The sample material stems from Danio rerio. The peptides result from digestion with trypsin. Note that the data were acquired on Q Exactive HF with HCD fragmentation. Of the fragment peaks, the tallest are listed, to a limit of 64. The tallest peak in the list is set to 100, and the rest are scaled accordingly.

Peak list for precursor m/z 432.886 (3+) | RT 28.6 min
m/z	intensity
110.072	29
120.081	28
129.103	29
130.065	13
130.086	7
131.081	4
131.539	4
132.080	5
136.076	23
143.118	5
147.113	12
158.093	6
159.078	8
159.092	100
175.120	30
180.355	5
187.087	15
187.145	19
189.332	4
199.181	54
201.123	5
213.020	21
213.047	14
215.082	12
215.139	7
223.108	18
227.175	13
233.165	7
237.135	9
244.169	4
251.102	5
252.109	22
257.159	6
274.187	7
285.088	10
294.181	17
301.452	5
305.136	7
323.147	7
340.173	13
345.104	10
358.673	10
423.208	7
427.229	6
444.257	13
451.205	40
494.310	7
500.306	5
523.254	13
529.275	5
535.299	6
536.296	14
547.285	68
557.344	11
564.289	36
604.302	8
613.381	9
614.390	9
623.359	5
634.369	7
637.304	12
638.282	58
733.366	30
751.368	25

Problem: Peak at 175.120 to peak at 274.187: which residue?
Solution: Observed difference: 99.067. Matching residue: valine (V). Residue mass: 99.068.

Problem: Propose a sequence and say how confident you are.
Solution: HNAQIWDSAVR
P(correct): 99%
Other contenders: -

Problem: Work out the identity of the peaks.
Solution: 110.07 is immonium H | 158.09 is y1-NH3 | 159.09 is immonium W | 175.12 is y1 | 252.11 is b2 | 257.16 is y2-NH3 | 274.19 is y2 | 305.14 is b3-H2O | 323.15 is b3 | 358.67 is y6-NH3++ | 423.21 is a4 | 427.23 is int NAQI | 451.21 is b4 | 529.28 is y5-H2O | 536.30 is a5 | 547.29 is y5 | 564.29 is b5 | 733.37 is y6

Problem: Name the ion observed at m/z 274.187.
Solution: m/z 274.187 is labelled y2, which refers to the last 2 residues (VR), charge 1+.

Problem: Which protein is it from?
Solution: Major histocompatibility complex class II DAB gene (mhc2dab, Q1MTC8), residues 98 to 108.

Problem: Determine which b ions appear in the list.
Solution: b2, b3, b4 and b5.

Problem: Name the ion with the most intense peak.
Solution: The peak at m/z 159.092 belongs to immonium W, i.e. the immonium ion of tryptophan.